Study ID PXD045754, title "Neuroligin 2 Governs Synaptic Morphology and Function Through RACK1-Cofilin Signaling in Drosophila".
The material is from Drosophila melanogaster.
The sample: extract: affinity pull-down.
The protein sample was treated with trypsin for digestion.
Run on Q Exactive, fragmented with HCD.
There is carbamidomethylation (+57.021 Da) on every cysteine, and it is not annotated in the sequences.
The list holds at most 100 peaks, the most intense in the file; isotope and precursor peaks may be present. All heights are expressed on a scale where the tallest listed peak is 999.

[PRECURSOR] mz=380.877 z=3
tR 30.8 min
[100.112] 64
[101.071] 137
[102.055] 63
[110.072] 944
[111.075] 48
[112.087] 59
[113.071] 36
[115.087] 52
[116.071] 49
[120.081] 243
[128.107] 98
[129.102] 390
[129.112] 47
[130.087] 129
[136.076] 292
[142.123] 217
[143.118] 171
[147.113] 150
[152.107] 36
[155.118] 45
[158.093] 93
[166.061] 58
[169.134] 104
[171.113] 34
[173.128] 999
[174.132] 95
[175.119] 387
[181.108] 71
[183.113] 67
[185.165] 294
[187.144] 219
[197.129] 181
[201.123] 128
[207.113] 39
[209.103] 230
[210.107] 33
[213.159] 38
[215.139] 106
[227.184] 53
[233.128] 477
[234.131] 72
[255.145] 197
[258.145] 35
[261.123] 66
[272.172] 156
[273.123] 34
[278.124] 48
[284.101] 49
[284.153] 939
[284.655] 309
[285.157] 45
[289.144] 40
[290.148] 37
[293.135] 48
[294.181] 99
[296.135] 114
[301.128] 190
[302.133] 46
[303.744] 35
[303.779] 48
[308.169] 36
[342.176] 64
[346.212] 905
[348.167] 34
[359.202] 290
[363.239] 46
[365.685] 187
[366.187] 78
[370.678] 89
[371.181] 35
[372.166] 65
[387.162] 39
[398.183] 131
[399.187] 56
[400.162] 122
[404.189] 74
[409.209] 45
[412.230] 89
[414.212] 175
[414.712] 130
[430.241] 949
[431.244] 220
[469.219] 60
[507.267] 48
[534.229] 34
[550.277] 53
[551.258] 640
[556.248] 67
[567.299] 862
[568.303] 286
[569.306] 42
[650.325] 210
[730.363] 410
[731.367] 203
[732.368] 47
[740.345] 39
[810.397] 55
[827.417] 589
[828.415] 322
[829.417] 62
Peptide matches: {"ITVPYHASPR": "99%"}
Elemental formula: C52H81N15O14
Calculated mass: 1139.6087 Da
Matched intensity: 69%
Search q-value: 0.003
Source protein: Bent, isoform F (bt, D1YSG0)
Residues: 6876-6885
Taxon: Drosophila melanogaster
Assignments:
m/z 110.072: Imm-H
m/z 111.075: Imm-H iso1
m/z 112.087: Imm-R-NH3
m/z 129.112: Imm-R
m/z 136.076: Imm-Y
m/z 158.093: y1-NH3
m/z 173.128: TV-CO internal
m/z 174.132: TV-CO internal iso1
m/z 175.119: y1
m/z 181.108: HA-CO internal
m/z 183.113: TV-H2O internal
m/z 187.144: a2
m/z 197.129: b2-H2O
m/z 201.123: TV internal
m/z 207.113: y4-NH3++
m/z 209.103: HA internal
m/z 210.107: HA internal iso1
m/z 215.139: b2
m/z 233.128: PY-CO internal
m/z 234.131: PY-CO internal iso1
m/z 255.145: y2-NH3
m/z 261.123: PY internal
m/z 272.172: y2
m/z 278.124: HAS-H2O internal
m/z 284.153: y5++
m/z 284.655: y5++ iso1
m/z 285.157: y5++ iso2
m/z 296.135: HAS internal
m/z 301.128: YH internal
m/z 302.133: YH internal iso1
m/z 342.176: y3-NH3
m/z 359.202: y3
m/z 365.685: y6++
m/z 366.187: y6++ iso1
m/z 372.166: YHA internal
m/z 398.183: PYH internal
m/z 399.187: PYH internal iso1
m/z 412.230: y4-H2O
m/z 414.212: y7++
m/z 414.712: y7++ iso1
m/z 430.241: y4
m/z 431.244: y4 iso1
m/z 469.219: PYHA internal
m/z 550.277: y5-NH3
m/z 556.248: PYHAS internal
m/z 567.299: y5
m/z 568.303: y5 iso1
m/z 569.306: y5 iso2
m/z 730.363: y6
m/z 731.367: y6 iso1
m/z 732.368: y6 iso2
m/z 827.417: y7
m/z 828.415: y7 iso1
m/z 829.417: y7 iso2